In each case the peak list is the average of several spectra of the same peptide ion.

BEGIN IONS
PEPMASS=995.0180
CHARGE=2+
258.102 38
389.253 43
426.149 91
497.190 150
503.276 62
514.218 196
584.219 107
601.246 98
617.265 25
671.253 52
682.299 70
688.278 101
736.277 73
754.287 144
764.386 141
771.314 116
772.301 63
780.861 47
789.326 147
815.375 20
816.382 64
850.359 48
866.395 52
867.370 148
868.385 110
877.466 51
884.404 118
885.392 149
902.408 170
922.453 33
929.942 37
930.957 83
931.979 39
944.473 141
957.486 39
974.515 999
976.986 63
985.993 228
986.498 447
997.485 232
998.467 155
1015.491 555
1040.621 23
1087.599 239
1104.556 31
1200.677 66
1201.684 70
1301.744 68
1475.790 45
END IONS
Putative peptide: QGQEASSTLLPINFDGLAK [0.99]
PTMs: none; Calculated mass: 1988.0215 Da; Bonds covered: 9 of 18; Order not shown by the fragments: Q1-A5, N13-F14, D15-K19
Ions assigned: 258.102 [internal-QE] | 497.190 [b5-NH3] | 503.276 [y5] | 514.218 [b5] | 584.219 [b6-NH3] | 601.246 [b6] | 671.253 [b7-NH3] | 688.278 [b7] | 764.386 [y7] | 771.314 [b8-H2O] | 772.301 [b8-NH3] | 789.326 [b8] | 877.466 [y8] | 884.404 [b9-H2O] | 902.408 [b9] | 957.486 [y9-NH3] | 974.515 [y9] | 985.993 [precursor-H2O++] | 986.498 [precursor-NH3++] | 997.485 [b10-H2O] | 998.467 [b10-NH3] | 1015.491 [b10] | 1087.599 [y10] | 1200.677 [y11] | 1201.684 [y11 isotope] | 1475.790 [y14]

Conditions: Sample from Zea mays. Peptide fragmentation: CID.